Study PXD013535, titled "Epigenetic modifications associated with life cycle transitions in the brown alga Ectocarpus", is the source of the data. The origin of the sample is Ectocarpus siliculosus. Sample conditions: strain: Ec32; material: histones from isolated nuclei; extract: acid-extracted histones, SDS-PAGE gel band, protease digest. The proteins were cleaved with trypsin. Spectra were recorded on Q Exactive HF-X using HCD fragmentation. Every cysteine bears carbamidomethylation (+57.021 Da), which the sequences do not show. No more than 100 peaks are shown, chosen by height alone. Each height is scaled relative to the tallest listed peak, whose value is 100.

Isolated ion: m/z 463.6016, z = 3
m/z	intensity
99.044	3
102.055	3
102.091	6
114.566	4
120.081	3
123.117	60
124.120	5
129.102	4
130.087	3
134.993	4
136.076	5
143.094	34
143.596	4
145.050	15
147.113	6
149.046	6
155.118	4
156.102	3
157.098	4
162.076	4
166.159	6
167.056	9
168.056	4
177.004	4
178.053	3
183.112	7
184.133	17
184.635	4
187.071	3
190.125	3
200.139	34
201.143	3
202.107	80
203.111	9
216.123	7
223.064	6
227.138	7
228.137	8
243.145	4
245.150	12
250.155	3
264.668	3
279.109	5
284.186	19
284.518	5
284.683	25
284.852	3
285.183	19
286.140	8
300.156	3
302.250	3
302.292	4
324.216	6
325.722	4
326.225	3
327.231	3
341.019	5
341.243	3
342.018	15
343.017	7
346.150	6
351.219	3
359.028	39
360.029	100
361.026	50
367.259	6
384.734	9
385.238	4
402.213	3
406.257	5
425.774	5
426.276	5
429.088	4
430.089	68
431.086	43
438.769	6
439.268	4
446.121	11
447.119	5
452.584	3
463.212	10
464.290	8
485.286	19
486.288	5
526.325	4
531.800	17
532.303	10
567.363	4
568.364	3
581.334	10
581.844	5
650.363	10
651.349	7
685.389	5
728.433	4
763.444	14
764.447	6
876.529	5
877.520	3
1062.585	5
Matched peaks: 102.055 = imm(E), 120.081 = imm(F), 129.102 = y1-H2O, 130.087 = y1-NH3, 147.113 = y1, 200.139 = a2, 201.143 = a2 M+1, 228.137 = b2, 438.769 = y7^2, 439.268 = y7^2 M+1, 531.800 = y9^2, 532.303 = y9^2 M+1, 581.334 = y10^2, 650.363 = y5, 763.444 = y6, 764.447 = y6 M+1, 876.529 = y7, 1062.585 = y9
Match: NLVGEIIARFEK
Chance of being right: 90%
Alternatives: none close
Formula: C63H105N17O18 | Calculated monoisotopic mass: 1387.7823 Da | Precursor mass error: +0.4 ppm | Protein: nucleoside-diphosphate kinase (Esi_0039_0135, D7G016) | Location: 10-21 | Measured neutral mass: 1387.783 Da